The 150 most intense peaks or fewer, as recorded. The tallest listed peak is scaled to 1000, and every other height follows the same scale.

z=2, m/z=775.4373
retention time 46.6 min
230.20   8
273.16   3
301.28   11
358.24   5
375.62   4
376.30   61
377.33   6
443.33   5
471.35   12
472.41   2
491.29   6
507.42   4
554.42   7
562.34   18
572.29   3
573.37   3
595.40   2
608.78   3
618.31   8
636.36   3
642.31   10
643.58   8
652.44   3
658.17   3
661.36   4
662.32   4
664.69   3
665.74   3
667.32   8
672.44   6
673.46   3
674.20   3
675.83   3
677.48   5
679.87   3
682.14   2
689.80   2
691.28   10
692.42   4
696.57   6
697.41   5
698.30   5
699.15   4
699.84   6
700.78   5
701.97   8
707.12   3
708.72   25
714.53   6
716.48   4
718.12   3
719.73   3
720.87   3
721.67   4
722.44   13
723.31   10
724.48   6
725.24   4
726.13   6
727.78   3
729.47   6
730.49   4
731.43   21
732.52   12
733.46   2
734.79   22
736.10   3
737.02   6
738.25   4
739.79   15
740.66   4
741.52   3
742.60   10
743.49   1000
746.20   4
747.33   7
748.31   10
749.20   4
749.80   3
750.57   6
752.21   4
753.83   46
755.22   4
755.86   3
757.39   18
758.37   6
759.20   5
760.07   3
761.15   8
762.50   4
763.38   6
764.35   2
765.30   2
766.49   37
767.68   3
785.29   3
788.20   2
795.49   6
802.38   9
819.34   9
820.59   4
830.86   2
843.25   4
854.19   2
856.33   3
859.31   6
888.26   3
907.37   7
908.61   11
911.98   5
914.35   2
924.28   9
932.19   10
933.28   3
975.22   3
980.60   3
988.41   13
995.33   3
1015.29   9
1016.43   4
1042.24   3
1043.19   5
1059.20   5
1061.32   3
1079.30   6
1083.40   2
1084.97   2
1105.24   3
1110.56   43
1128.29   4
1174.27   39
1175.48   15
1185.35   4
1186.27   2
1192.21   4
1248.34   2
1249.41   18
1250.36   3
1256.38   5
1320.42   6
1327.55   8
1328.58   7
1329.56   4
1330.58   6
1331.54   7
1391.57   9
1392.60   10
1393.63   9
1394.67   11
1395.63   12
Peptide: [TMT6plex]-AGLM[Oxidation]LQEADK[TMT6plex]
Posterior probability: 90%
Modified residues: a TMT 6/10/11-plex tag on the N-terminus, oxidation on M4 and a TMT 6/10/11-plex tag on K10
Error: +0.9 ppm
Backbone bonds with an ion: 2 of 9
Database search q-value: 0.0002
Protein: Plastin-1 (PLS1, Q14651)
Annotation:
m/z 376.30: y1+
m/z 377.33: y1+ isotope
m/z 731.43: b5+
m/z 732.52: b5+ isotope
m/z 766.49: parent-H2O++

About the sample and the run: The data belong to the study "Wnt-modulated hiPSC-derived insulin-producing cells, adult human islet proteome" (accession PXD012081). The biological material was derived from Homo sapiens. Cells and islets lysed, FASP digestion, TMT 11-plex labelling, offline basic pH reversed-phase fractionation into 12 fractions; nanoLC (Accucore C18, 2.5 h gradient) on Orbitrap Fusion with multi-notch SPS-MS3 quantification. Sample details: run type: fraction series; material: hiPSC-derived pancreatic endocrine cells and adult pancreatic islets (mixed in TMT pool); extract: basic pH reversed-phase peptide fraction. The proteins were cleaved with trypsin. Which instrument and fragmentation? Orbitrap Fusion and CID. Fragment m/z values are accurate only to about 0.5.